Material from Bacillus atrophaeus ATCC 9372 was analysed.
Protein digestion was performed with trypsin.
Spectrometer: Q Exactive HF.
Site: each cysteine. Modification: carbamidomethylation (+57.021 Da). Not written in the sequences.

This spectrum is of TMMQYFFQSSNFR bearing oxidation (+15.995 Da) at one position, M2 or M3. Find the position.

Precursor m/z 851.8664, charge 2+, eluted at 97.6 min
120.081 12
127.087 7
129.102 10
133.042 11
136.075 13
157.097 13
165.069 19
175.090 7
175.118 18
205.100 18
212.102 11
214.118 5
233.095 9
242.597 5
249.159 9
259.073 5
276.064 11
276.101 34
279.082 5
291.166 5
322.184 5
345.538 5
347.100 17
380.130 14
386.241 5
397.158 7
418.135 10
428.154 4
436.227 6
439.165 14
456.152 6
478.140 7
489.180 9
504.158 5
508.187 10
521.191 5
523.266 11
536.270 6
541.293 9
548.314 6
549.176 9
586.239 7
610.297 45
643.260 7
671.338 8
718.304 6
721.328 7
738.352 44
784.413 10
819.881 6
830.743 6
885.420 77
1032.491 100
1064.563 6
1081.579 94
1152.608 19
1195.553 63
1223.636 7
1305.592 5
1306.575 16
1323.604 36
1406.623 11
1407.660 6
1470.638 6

Supporting ion data: b2 at 233.095 and y11 at 1470.638. Fit: M3, not M2. The site of modification is M3; the peptide is TMM(ox)QYFFQSSNFR.

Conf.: 0.90
Fragment ions: {"120.081": "immonium F", "136.075": "immonium Y", "175.118": "y1", "205.100": "a2", "233.095": "b2", "276.101": "internal-M(ox)Q", "279.082": "internal-MM(ox)", "322.184": "y2", "380.130": "b3", "436.227": "y3", "439.165": "internal-M(ox)QY", "508.187": "b4", "523.266": "y4", "610.297": "y5", "721.328": "y6-NH3", "738.352": "y6", "885.420": "y7", "1032.491": "y8", "1195.553": "y9", "1305.592": "y10-H2O", "1306.575": "y10-NH3", "1323.604": "y10", "1470.638": "y11"}
Another precursor seems to contribute: AMCDAAPSIIHLMDR, charge 2, m/z 850.90; its peaks: b4 478.140, b5 549.176, y6 784.413, y9 1081.579